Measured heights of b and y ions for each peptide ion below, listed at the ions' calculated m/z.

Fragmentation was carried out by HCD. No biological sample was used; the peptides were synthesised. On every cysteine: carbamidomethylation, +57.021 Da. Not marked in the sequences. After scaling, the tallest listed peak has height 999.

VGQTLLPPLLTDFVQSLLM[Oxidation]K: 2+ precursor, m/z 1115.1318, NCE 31
'147.113': 40 <y1+>
'157.097': 60 <b2+>
'285.156': 350 <b3+>
'294.148': 160 <y2+>
'386.203': 180 <b4+>
'407.232': 90 <y3+>
'499.287': 509 <b5+>
'520.316': 60 <y4+>
'607.348': 100 <y5+>
'612.372': 300 <b6+>
'709.424': 20 <b7+>
'735.407': 110 <y6+>
'760.923': 60 <y13++>
'809.450': 919 <y14++>
'834.475': 70 <y7+>
'919.561': 20 <b9+>
'981.544': 140 <y8+>
'1096.571': 80 <y9+>
'1197.618': 110 <y10+>
'1310.702': 50 <y11+>
'1423.786': 20 <y12+>
'1520.839': 90 <y13+>
'1617.892': 999 <y14+>
'1730.976': 60 <y15+>

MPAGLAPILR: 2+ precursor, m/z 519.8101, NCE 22
'175.119': 20 <y1+>
'229.101': 110 <b2+>
'300.138': 150 <b3+>
'357.159': 50 <b4+>
'405.763': 30 <y8++>
'454.290': 999 <y9++>
'470.243': 110 <b5+>
'498.340': 210 <y4+>
'541.280': 100 <b6+>
'569.377': 230 <y5+>
'682.461': 50 <y6+>
'739.482': 200 <y7+>
'810.520': 250 <y8+>
'907.572': 130 <y9+>

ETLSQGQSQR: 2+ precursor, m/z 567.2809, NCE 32
'175.119': 100 <y1+>
'231.098': 170 <b2+>
'303.178': 50 <y2+>
'344.182': 20 <b3+>
'352.178': 20 <y6++>
'390.210': 220 <y3+>
'395.694': 40 <y7++>
'431.214': 20 <b4+>
'452.236': 20 <y8++>
'502.760': 10 <y9++>
'518.268': 110 <y4+>
'575.290': 909 <y5+>
'703.348': 440 <y6+>
'790.380': 999 <y7+>
'903.464': 320 <y8+>
'1004.512': 20 <y9+>

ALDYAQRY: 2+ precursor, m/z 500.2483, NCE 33
'182.081': 70 <y1+>
'185.128': 220 <b2+>
'300.155': 170 <b3+>
'338.182': 60 <y2+>
'463.219': 30 <b4+>
'466.241': 140 <y3+>
'534.256': 10 <b5+>
'537.278': 939 <y4+>
'700.341': 470 <y5+>
'815.368': 999 <y6+>
'928.452': 40 <y7+>

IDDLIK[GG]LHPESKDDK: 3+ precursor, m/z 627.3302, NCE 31
'147.113': 90 <y1+>
'189.087': 20 <y3++>
'229.118': 330 <b2+>
'262.140': 270 <y2+>
'344.145': 549 <b3+>
'377.167': 60 <y3+>
'409.698': 80 <y7++>
'457.229': 140 <b4+>
'478.228': 40 <y8++>
'505.262': 20 <y4+>
'534.770': 50 <y9++>
'570.313': 20 <b5+>
'592.294': 80 <y5+>
'655.839': 529 <y10++>
'712.381': 639 <y11++>
'721.336': 30 <y6+>
'768.923': 280 <y12++>
'809.925': 50 <b13++>
'812.451': 30 <b6+>
'818.389': 519 <y7+>
'826.436': 699 <y13++>
'867.439': 20 <b14++>
'883.950': 999 <y14++>
'955.448': 170 <y8+>
'1062.594': 20 <b8+>
'1068.532': 130 <y9+>
'1310.670': 50 <y10+>

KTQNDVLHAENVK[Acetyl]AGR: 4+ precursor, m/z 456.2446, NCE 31
'152.092': 10 <y3++>
'175.119': 130 <y1+>
'230.150': 10 <b2+>
'232.140': 190 <y2+>
'237.145': 70 <y4++>
'286.679': 50 <y5++>
'303.178': 999 <y3+>
'358.208': 10 <b3+>
'468.749': 170 <b8++>
'473.283': 509 <y4+>
'504.267': 120 <b9++>
'568.788': 290 <b10++>
'572.352': 10 <y5+>
'587.278': 70 <b5+>
'625.810': 549 <b11++>
'675.344': 360 <b12++>
'686.347': 40 <b6+>
'799.431': 140 <b7+>
'936.490': 70 <b8+>
'1007.527': 20 <b9+>

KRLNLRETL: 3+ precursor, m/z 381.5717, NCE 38
'132.102': 999 <y1+>
'233.150': 185 <y2+>
'256.669': 37 <b4++>
'285.203': 240 <b2+>
'391.261': 555 <b6++>
'398.287': 259 <b3+>
'455.783': 204 <b7++>
'506.307': 74 <b8++>
'507.806': 278 <y8++>
'512.330': 240 <b4+>
'518.293': 647 <y4+>
'625.414': 555 <b5+>
'631.377': 314 <y5+>
'745.420': 185 <y6+>
'858.504': 111 <y7+>